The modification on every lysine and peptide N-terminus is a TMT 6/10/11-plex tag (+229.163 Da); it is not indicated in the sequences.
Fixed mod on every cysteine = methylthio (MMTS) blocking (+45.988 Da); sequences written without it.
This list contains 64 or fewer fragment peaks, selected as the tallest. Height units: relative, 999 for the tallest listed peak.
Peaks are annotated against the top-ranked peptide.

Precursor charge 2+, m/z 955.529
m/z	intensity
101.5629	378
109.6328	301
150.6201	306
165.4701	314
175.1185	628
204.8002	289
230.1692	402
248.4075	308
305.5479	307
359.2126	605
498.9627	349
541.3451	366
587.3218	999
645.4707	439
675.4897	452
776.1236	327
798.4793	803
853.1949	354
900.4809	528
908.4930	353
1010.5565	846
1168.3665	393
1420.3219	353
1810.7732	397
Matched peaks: y1 +R (175.12), y5 (541.35), y8 +GSI (798.48), y10 +PD (1010.56), b1 +E (359.21), b3 +LD (587.32), b6 +VVD (900.48), intact tag (230.17)
Putative peptide: ELDVVDPDGSIPVGLR 90%
Modified residues: only the fixed ones
Matched intensity: 48%
Backbone bonds with an ion: 6 of 15
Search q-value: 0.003
Protein match: Leiomodin-1 (LMOD1, A0A5F9C1J1)
Position in protein: 64-79
Precursor neutral mass: 1909.043 Da
Residues whose order the peaks leave open: L2-D3, V4-D6, P7-D8, G9-I11, P12-L15

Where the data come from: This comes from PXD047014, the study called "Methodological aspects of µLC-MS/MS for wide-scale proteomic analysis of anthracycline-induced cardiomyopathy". The sample under study is from Oryctolagus cuniculus. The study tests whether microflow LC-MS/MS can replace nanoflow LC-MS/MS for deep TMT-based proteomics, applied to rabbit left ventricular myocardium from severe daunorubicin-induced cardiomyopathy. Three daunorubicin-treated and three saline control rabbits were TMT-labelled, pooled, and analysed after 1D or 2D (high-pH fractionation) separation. Recorded for this sample: strain: New Zealand White; material: left ventricular myocardium; tmt channels: daunorubicin-treated and saline control, 3 animals each. Protease for the digest: trypsin. Mass spectrometer: Q Exactive. Fragmentation method: HCD.